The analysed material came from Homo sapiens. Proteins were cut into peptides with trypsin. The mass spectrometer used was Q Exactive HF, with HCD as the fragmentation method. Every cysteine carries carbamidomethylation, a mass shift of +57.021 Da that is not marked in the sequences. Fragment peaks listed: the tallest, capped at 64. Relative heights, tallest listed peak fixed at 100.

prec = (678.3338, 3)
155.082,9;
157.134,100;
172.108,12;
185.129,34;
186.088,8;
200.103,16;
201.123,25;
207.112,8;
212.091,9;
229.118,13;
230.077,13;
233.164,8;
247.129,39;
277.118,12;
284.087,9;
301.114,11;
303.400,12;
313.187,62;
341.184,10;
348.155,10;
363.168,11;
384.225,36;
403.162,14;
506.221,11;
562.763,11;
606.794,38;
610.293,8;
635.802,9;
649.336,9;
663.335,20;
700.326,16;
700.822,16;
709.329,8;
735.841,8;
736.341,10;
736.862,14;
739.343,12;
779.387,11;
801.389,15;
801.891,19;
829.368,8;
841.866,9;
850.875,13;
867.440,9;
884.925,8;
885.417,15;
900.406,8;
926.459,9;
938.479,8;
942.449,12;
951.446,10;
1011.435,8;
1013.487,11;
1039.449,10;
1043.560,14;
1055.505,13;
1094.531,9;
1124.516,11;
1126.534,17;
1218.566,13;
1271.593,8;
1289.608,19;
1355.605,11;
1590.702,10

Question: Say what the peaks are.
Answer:
ion	m/z
a(2)	157.134
int. QA-CO	172.108
b(2)	185.129
int. AN	186.088
int. QA	200.103
y(2)-H2O	229.118
int. ND	230.077
y(2)	247.129
int. FE	277.118
int. AND	301.114
b(3)	313.187
int. FEA	348.155
int. QAY	363.168
b(4)	384.225
b(11)^2+	606.794
int. PHDIF	610.293
b(12)^2+	663.335
b(13)^2+	736.862
int. PHDIFE	739.343
b(14)^2+	801.389
b(14)^2+ isotope	801.891
b(16)-H2O^2+	884.925
b(16)-NH3^2+	885.417
b(17)-H2O^2+	942.449
b(17)^2+	951.446

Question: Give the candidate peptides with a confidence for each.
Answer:
#1 AIQAYGMKPHDIFEANDL | secure, 99%

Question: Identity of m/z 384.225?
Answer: mz=384.225; ion=b(4); description=the first 4 residues (AIQA), charge 1+

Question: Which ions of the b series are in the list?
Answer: b2, b3, b4, b11, b12, b13, b14 and b17.